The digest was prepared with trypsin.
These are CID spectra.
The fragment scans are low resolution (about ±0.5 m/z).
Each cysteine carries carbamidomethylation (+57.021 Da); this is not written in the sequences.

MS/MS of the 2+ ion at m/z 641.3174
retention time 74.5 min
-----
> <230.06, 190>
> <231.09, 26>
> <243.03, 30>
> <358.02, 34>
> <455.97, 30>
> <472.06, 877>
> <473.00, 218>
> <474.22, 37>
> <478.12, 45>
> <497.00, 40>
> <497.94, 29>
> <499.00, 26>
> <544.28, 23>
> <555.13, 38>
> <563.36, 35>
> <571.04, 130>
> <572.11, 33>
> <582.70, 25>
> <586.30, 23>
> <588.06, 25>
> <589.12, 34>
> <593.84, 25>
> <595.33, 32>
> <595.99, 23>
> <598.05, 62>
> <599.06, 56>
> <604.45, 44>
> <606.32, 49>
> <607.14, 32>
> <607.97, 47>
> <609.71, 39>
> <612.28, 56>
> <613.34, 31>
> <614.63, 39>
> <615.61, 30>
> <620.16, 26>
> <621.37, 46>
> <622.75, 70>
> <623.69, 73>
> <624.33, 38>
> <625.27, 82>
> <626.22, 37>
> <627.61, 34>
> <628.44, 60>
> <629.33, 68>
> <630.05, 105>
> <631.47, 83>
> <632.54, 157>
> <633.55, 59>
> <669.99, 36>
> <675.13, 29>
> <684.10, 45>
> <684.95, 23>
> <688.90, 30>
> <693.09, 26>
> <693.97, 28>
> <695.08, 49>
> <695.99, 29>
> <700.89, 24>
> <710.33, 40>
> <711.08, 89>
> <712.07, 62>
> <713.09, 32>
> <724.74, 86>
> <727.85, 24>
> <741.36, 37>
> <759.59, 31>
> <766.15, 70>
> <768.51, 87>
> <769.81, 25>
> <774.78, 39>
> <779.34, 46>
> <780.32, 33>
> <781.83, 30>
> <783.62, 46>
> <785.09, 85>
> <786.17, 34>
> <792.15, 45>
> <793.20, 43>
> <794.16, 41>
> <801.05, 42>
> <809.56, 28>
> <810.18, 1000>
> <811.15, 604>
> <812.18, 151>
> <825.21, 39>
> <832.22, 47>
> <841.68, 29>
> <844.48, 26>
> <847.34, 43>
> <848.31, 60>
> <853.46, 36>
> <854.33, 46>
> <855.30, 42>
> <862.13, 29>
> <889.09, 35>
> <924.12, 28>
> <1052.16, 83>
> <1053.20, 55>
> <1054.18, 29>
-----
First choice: YFWTLVNQPN (confidence 0.95)
Modified residues: none
Calculated monoisotopic mass: 1280.6190 Da
Backbone bonds with an ion: 6 of 9
Observed mass: 1280.620 Da
Residues the ladder does not order: Y1-W3, P9-N10
Assigned peaks: {"230.06": "y2", "358.02": "y3", "472.06": "y4", "473.00": "y4 isotope", "497.00": "b3", "571.04": "y5", "572.11": "y5 isotope", "598.05": "b4", "684.10": "y6", "684.95": "y6 isotope", "693.09": "b5-H2O", "711.08": "b5", "785.09": "y7", "786.17": "y7 isotope", "792.15": "b6-H2O", "810.18": "b6", "811.15": "b6 isotope", "1052.16": "b8", "1053.20": "b8 isotope"}